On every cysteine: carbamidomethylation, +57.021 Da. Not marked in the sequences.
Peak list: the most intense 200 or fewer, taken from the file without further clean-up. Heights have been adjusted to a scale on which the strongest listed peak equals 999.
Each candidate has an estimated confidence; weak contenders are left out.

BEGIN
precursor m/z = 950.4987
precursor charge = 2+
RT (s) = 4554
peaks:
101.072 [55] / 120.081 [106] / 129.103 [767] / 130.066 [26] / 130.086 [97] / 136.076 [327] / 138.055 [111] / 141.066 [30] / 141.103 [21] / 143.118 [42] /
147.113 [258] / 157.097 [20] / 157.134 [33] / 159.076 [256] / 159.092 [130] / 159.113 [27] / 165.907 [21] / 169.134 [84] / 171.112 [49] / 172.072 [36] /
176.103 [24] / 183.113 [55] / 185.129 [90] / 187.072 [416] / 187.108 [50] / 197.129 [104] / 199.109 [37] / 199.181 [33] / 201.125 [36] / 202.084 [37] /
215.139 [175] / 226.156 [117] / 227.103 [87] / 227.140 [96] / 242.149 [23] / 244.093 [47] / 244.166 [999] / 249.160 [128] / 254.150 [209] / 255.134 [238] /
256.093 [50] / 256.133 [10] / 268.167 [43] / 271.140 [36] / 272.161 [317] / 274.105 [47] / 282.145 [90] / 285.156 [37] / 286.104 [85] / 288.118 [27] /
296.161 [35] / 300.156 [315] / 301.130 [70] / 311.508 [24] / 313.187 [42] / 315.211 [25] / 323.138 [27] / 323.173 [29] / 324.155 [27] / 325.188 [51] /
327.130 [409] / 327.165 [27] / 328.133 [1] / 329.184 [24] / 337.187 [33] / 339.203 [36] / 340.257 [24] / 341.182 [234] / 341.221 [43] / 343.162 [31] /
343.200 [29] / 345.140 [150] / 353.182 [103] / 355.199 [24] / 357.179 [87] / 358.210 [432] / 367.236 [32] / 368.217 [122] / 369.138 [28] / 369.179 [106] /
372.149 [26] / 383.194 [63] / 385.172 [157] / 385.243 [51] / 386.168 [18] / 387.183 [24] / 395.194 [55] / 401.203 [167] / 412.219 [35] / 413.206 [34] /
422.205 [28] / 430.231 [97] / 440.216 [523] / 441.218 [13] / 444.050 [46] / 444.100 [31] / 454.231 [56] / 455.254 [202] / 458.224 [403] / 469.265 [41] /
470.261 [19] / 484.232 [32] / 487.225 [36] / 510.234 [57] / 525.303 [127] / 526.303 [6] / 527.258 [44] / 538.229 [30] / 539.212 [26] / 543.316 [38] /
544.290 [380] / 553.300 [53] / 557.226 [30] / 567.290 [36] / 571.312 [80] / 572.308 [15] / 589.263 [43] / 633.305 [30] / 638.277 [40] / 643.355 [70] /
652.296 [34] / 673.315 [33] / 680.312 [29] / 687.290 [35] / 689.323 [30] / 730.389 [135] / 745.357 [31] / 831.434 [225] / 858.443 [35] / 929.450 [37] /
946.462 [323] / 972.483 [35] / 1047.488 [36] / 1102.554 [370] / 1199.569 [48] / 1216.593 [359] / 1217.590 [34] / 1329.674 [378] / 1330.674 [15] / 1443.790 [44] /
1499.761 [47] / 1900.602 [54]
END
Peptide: DALTGILNGVDTSVWNPK 99%
Elemental formula: C84H134N22O28; Monoisotopic mass: 1898.9738 Da; Backbone bonds with an ion: 15 of 17; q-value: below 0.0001; Measured neutral mass: 1898.983 Da; Order not shown by the fragments: D1-A2, G9-V10
Matched peaks: 147.113 -> y1, 244.166 -> y2, 358.210 -> y3, 544.290 -> y4, 643.355 -> y5, 730.389 -> y6, 831.434 -> y7, 946.462 -> y8, 1102.554 -> y10, 1216.593 -> y11, 1329.674 -> y12, 187.072 -> b2, 300.156 -> b3, 401.203 -> b4, 458.224 -> b5, 571.312 -> b6, 129.103 -> y1-H2O, 130.086 -> y1-NH3, 226.156 -> y2-H2O, 227.140 -> y2-NH3, 341.182 -> y3-NH3, 527.258 -> y4-NH3, 929.450 -> y8-NH3, 1199.569 -> y11-NH3, 282.145 -> b3-H2O, 383.194 -> b4-H2O, 440.216 -> b5-H2O, 553.300 -> b6-H2O, 159.076 -> a2, 272.161 -> a3, 430.231 -> a5, 543.316 -> a6, 143.118 -> internal GI-CO, 157.097 -> internal GV, 157.134 -> internal AL-CO, 159.113 -> internal SV-CO, 171.112 -> internal GI, 172.072 -> internal NG, 185.129 -> internal AL, 187.108 -> internal SV, 197.129 -> internal LT-H2O, 215.139 -> internal LT, 271.140 -> internal NGV, 285.156 -> internal LNG, 301.130 -> internal WN, 341.221 -> internal ILN, 343.200 -> internal ALTG, 385.243 -> internal LTGI, 386.168 -> internal NGVD, 159.092 -> immonium W, 441.218 -> b5-H2O+i, 1217.590 -> y11+i, 1330.674 -> y12+i

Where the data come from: Experimental condition: material: cell pellet. Protein cleavage by trypsin. The mass spectrometer was Q Exactive.